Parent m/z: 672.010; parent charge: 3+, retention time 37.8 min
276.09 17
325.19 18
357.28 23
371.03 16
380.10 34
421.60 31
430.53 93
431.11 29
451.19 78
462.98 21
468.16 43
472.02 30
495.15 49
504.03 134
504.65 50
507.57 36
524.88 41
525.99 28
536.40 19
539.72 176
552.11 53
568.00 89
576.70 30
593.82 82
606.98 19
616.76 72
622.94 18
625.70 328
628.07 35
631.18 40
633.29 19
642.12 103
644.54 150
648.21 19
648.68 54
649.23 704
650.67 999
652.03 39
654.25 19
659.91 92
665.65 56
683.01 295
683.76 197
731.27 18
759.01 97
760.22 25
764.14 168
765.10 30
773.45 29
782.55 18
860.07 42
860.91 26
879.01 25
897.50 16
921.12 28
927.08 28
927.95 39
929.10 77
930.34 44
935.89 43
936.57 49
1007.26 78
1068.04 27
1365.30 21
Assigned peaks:
ion	m/z
y(1) +K[TMTpro]	451.19
y(2) +T	552.11
y(3) +P	649.23
y(4) +D	764.14
y(9)^2+	628.07
b(1) +[TMTpro]-Y	468.16
b(4) +GPH	759.01
b(4)^2+	380.10
b(5) +T	860.07
b(5)^2+	430.53
b(7)^2+ +M[Oxidation]A	539.72
b(8)^2+ +G	568.00
b(9)^2+ +D	625.70
b(10) +D	1365.30
b(10)^2+	683.01
y(3)-18	631.18
y(7)^2+ or b(6)^2+	504.03
y(4) isotope	765.10
b(5) isotope	860.91
Match: [TMTpro]-YGPHTM[Oxidation]AGDDPTK[TMTpro] - very strong
Molecular formula: C75[13C]14H138N18[15N]4O28S
Calculated monoisotopic mass: 2013.0123 Da
Precursor neutral mass: 2013.008 Da

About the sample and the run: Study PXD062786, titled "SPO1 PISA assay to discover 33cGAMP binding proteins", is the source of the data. Sampled organism(s): Bacillus phage SPO1. Infected lysate plus ligand (200 µM) heated 48–58 °C; soluble fraction reduced, alkylated, precipitated, trypsin/LysC digested, TMTpro 16-plex labelled, pooled, high-pH fractionated (6); Orbitrap Eclipse with FAIMS, 180-min nanoLC, SPS-MS3 quantification. Sample conditions: material: phage-infected cell lysate; extract: soluble protein after heat treatment (PISA); multiplexed conditions: buffer control, 3′3′-cGAMP 200 µM, 3′3′-cGG 200 µM; heat gradient 48–58 °C. The proteins underwent trypsin digestion. These are CID spectra acquired on Orbitrap Eclipse. Fragment tolerance: 0.5 m/z.